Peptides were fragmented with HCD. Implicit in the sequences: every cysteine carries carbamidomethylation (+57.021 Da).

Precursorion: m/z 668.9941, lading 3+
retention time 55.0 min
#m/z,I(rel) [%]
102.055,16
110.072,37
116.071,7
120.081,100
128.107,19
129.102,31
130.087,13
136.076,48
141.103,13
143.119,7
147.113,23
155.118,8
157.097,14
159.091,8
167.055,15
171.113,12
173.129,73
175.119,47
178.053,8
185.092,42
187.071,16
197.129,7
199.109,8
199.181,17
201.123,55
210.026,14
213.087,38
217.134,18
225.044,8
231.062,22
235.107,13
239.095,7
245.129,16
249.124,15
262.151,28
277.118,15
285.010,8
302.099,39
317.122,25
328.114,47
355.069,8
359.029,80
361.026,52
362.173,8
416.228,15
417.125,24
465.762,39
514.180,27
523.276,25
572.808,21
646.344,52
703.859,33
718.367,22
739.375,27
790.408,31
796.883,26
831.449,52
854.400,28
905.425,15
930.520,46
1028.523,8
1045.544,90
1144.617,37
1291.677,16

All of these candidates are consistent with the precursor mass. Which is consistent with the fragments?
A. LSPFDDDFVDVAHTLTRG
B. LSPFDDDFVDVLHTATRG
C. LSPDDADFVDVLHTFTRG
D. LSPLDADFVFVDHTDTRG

LSPDDADFVDVLHTFTRG, listed as C. The b and y ions that match come to 2 for A, 2 for B, 16 for C and 2 for D.

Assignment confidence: 0.99
Fragment annotation: 718.37 -> y6+ | 831.45 -> y7+ | 416.23 -> y7++ | 930.52 -> y8+ | 465.76 -> y8++ | 1045.54 -> y9+ | 523.28 -> y9++ | 1144.62 -> y10+ | 572.81 -> y10++ | 1291.68 -> y11+ | 646.34 -> y11++ | 703.86 -> y12++ | 739.38 -> y13++ | 796.88 -> y14++ | 854.40 -> y15++ | 201.12 -> b2+ | 1028.52 -> y9-NH3+ | 173.13 -> a2+ | 157.10 -> int(SP-CO) | 185.09 -> int(SP) | 187.07 -> int(DA) | 213.09 -> int(PD) | 231.06 -> int(DD) | 249.12 -> int(TF) | 302.10 -> int(DDA) | 328.11 -> int(PDD) | 362.17 -> int(DFV) | 417.13 -> int(DDAD) | 514.18 -> int(PDDAD) | 110.07 -> imm H | 120.08 -> imm F